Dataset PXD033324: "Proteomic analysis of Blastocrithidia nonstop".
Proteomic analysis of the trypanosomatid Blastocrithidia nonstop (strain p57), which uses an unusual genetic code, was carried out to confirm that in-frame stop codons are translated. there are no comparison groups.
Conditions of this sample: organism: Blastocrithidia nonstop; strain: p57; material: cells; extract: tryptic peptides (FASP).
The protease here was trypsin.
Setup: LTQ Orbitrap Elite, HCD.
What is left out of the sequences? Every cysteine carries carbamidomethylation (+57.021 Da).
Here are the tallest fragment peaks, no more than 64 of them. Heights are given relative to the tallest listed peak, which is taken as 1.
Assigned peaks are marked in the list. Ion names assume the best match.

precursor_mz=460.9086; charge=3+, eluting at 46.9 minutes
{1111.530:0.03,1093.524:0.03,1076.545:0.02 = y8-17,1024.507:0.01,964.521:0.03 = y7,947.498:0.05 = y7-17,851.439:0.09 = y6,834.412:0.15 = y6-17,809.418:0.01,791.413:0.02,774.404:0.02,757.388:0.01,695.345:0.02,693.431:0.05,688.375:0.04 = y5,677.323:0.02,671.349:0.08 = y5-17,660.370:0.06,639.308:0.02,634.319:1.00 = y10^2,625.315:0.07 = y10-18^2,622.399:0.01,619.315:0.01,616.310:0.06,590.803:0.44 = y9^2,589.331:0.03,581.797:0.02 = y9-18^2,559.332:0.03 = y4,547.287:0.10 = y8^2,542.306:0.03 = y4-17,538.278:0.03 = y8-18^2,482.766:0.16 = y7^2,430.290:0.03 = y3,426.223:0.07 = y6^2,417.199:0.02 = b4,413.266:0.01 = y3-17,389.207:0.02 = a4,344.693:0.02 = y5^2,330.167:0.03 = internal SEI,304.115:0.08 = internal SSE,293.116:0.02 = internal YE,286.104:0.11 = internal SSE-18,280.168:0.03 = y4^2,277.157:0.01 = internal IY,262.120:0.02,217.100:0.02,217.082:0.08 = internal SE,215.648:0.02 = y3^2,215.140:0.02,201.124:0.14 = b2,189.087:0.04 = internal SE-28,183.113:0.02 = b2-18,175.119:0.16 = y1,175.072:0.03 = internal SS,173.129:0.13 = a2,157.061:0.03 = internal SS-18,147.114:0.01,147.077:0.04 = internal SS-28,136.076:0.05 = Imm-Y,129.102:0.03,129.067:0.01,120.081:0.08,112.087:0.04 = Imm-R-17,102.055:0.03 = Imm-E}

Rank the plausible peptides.
ISSEIYEEVRR
Estimated probability: 0.99

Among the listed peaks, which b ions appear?
b2 and b4.